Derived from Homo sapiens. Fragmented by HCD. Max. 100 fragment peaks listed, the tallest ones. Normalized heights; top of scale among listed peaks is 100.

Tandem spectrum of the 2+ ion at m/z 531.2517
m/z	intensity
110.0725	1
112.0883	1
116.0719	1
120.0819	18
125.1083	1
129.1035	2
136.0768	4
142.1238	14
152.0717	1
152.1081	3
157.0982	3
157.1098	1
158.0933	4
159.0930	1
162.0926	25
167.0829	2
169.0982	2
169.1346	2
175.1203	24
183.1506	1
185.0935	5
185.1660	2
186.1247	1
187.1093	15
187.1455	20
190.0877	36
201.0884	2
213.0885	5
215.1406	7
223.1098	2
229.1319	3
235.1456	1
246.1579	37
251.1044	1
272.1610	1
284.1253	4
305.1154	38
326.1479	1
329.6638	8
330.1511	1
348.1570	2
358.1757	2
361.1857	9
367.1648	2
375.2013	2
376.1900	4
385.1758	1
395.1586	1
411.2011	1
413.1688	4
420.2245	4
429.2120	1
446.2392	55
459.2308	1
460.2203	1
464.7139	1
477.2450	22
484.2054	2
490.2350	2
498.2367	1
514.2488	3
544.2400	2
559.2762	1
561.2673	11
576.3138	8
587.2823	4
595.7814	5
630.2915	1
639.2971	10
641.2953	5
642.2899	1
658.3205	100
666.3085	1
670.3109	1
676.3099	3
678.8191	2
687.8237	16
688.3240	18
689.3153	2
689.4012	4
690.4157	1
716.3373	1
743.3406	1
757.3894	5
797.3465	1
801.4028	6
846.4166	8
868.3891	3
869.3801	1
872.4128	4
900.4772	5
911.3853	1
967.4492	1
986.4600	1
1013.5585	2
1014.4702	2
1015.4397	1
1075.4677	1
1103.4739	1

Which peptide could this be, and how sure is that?
#1 [+42.0106]-FDVPDAEAR (very high)

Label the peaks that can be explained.
mz,ion
175.1203,y1
246.1579,y2
375.2013,y3
446.2392,y4
561.2673,y5
658.3205,y6
329.6638,y6²⁺
757.3894,y7
872.4128,y8
190.0877,b1
305.1154,b2
157.1098,y1-H2O
158.0933,y1-NH3
229.1319,y2-NH3
358.1757,y3-NH3
429.2120,y4-NH3
544.2400,y5-NH3
641.2953,y6-NH3
869.3801,b8-H2O
162.0926,a1
376.1900,a3
185.0935,int(PD-CO)
201.0884,int(AE)
213.0885,int(PD)
284.1253,int(PDA)
413.1688,int(PDAE)
484.2054,int(PDAEA)
112.0883,imm. R-NH3
120.0819,imm. F

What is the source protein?
Chloride channel CLIC-like protein 1 (CLCC1, Q96S66), residues 445 to 453.